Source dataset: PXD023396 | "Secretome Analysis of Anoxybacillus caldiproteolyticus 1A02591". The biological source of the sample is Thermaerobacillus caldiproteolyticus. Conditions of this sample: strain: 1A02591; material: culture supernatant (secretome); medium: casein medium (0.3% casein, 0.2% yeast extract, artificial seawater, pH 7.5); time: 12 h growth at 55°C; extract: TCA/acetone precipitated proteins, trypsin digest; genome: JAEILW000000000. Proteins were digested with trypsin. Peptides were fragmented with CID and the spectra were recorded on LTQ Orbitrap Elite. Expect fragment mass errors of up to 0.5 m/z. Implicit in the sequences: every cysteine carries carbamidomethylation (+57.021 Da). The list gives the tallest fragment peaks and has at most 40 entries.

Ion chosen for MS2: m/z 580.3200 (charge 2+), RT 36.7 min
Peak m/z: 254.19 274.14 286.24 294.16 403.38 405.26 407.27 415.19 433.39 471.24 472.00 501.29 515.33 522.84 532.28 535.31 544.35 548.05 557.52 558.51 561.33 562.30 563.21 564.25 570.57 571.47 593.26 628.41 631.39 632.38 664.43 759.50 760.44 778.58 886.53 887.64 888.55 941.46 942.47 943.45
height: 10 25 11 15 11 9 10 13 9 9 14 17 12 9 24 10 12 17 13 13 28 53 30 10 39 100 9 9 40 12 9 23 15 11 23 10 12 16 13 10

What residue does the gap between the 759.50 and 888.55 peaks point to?
Gap: 129.05 | Match: glutamate (E) | Residue mass: 129.04

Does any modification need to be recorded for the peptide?
No, there is none to report.

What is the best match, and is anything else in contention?
GTLEKVEEVR
Assignment confidence: confident
Runners-up: none in contention

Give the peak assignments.
254.19 -> b3-H2O | 274.14 -> y2 | 403.38 -> y3 | 515.33 -> y4-NH3 | 532.28 -> y4 | 571.47 -> precursor-H2O^2 | 628.41 -> b6 | 631.39 -> y5 | 632.38 -> y5 M+1 | 759.50 -> y6 | 886.53 -> b8 | 887.64 -> b8 M+1 | 888.55 -> y7

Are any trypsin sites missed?
Missed sites: 1, after K5.

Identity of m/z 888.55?
Ion: y7. m/z: 888.55. Corresponds to the last 7 residues (EKVEEVR), charge 1+.